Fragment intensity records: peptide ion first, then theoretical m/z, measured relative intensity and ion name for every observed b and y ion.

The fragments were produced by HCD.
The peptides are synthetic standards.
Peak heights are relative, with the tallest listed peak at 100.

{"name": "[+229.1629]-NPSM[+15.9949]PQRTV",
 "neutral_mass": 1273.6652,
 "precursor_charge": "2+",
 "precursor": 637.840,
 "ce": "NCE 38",
 "data": {"344.213": [100, "b1"], "675.333": [27, "b4"], "600.346": [22, "y5"], "1056.546": [22, "b7"], "528.298": [21, "b3"], "931.467": [18, "y8"], "528.777": [11, "b7(2+)"], "219.134": [8, "y2"], "441.266": [5, "b2"], "466.237": [5, "y8(2+)"], "375.235": [4, "y3"], "579.300": [4, "b8(2+)"], "900.445": [3, "b6"], "747.382": [2, "y6"], "834.414": [2, "y7"], "118.086": [1, "y1"]}}

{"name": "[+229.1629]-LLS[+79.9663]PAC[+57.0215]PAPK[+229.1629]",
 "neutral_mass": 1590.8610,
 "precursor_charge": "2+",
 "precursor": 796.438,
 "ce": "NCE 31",
 "data": {"473.328": [100, "y2"], "343.254": [44, "b1"], "641.418": [44, "y4"], "969.539": [24, "y7"], "376.276": [22, "y1"], "456.338": [20, "b2"], "801.449": [12, "y5"], "544.366": [9, "y3"], "872.486": [5, "y6"], "720.389": [3, "b4"], "401.228": [2, "y5(2+)"], "1216.600": [2, "b9"]}}

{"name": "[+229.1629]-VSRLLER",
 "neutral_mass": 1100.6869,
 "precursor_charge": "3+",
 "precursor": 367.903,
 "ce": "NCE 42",
 "data": {"175.119": [100, "y1"], "286.690": [42, "b3(2+)"], "329.239": [42, "b1"], "417.246": [36, "y3"], "304.162": [25, "y2"], "530.330": [23, "y4"], "416.271": [20, "b2"], "387.235": [11, "y6(2+)"], "343.719": [2, "y5(2+)"], "399.774": [2, "b5(2+)"], "773.463": [2, "y6"]}}

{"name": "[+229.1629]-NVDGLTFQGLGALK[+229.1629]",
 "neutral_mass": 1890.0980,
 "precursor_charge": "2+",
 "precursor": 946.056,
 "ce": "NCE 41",
 "data": {"558.308": [100, "b3"], "344.213": [97, "b1"], "376.276": [73, "y1"], "615.330": [53, "b4"], "617.418": [34, "y4"], "728.414": [34, "b5"], "489.360": [30, "y2"], "443.282": [27, "b2"], "829.462": [24, "b6"], "787.524": [22, "y6"], "560.397": [15, "y3"], "730.502": [9, "y5"], "976.530": [8, "b7"], "1104.589": [8, "b8"], "1161.610": [8, "b9"], "915.582": [5, "y7"], "1062.651": [5, "y8"], "1163.699": [4, "y9"], "1331.716": [3, "b11"], "1333.804": [3, "y11"], "1274.694": [2, "b10"], "1402.753": [1, "b12"]}}

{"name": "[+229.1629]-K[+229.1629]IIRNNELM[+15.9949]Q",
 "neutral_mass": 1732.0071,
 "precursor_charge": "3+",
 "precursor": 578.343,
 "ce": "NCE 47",
 "data": {"147.076": [100, "y1"], "663.917": [89, "b7(2+)"], "350.760": [69, "b2(2+)"], "407.302": [69, "b3(2+)"], "599.395": [49, "b6(2+)"], "294.218": [48, "b1(2+)"], "542.374": [29, "b5(2+)"], "485.352": [23, "b4(2+)"], "294.112": [15, "y2"], "700.512": [9, "b2"], "720.459": [9, "b8(2+)"], "813.596": [9, "b3"]}}

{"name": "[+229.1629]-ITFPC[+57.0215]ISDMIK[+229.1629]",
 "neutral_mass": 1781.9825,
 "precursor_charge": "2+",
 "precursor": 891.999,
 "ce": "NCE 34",
 "data": {"343.254": [100, "b1"], "376.276": [68, "y1"], "1192.627": [65, "y8"], "591.370": [62, "b3"], "444.302": [53, "b2"], "620.400": [53, "y3"], "489.360": [30, "y2"], "1440.743": [24, "y10"], "1163.597": [22, "b8"], "822.459": [21, "y5"], "1339.695": [12, "y9"], "596.817": [9, "y8(2+)"], "848.454": [9, "b5"], "935.543": [9, "y6"], "735.427": [8, "y4"], "961.538": [8, "b6"], "1294.637": [6, "b9"], "1407.721": [6, "b10"], "1095.574": [5, "y7"], "1048.570": [4, "b7"], "670.351": [3, "y9(2+)"]}}

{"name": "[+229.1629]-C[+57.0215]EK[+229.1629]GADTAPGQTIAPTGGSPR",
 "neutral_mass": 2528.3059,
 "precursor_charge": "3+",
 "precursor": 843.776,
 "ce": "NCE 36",
 "data": {"560.297": [100, "b6(2+)"], "646.339": [63, "b8(2+)"], "1238.649": [62, "y13"], "671.347": [60, "y7"], "742.384": [47, "y8"], "610.821": [43, "b7(2+)"], "956.516": [27, "y10"], "855.468": [24, "y9"], "787.406": [21, "b11(2+)"], "1291.672": [21, "b8"], "837.930": [19, "b12(2+)"], "1410.734": [19, "y15"], "1119.587": [18, "b6"], "1141.596": [18, "y12"], "175.119": [15, "y1"], "1220.635": [15, "b7"], "723.377": [13, "b10(2+)"], "1309.686": [10, "y14"], "473.247": [7, "y5"], "1084.575": [7, "y11"], "502.784": [6, "b5(2+)"], "519.243": [6, "b2"], "619.828": [6, "y13(2+)"], "694.866": [6, "b9(2+)"], "894.472": [6, "b13(2+)"], "929.990": [6, "b14(2+)"], "272.172": [5, "y2"], "336.177": [5, "y7(2+)"], "574.294": [5, "y6"], "1178.104": [5, "b20(2+)"], "876.501": [4, "b3"], "390.201": [3, "b1"], "438.754": [3, "b3(2+)"], "655.347": [3, "y14(2+)"], "1004.560": [3, "b5"], "1006.042": [3, "y19(2+)"], "416.225": [2, "y4"], "798.902": [2, "y17(2+)"]}}

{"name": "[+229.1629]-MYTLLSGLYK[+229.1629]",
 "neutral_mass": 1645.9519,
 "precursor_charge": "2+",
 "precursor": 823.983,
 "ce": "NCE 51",
 "data": {"361.211": [100, "b1"], "524.274": [67, "b2"], "625.322": [54, "b3"], "376.276": [21, "y1"], "738.406": [16, "b4"], "539.339": [12, "y2"], "851.490": [6, "b5"], "709.445": [3, "y4"], "796.477": [3, "y5"], "652.423": [2, "y3"], "938.522": [2, "b6"], "909.561": [1, "y6"]}}

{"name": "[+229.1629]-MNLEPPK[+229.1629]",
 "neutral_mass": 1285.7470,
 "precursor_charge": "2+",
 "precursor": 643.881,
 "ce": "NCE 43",
 "data": {"376.276": [100, "y1"], "570.381": [98, "y3"], "475.254": [73, "b2"], "473.328": [66, "y2"], "717.380": [52, "b4"], "588.338": [38, "b3"], "361.211": [34, "b1"], "814.433": [4, "b5"], "699.424": [3, "y4"], "926.551": [2, "y6"]}}

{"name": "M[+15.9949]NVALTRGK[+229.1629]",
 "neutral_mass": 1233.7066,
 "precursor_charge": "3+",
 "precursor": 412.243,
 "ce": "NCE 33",
 "data": {"437.787": [100, "y6(2+)"], "487.321": [40, "y7(2+)"], "402.269": [38, "y5(2+)"], "544.343": [26, "y8(2+)"], "345.727": [13, "y4(2+)"], "433.297": [10, "y2"], "262.086": [8, "b2"], "376.276": [4, "y1"], "295.203": [2, "y3(2+)"], "361.154": [2, "b3"]}}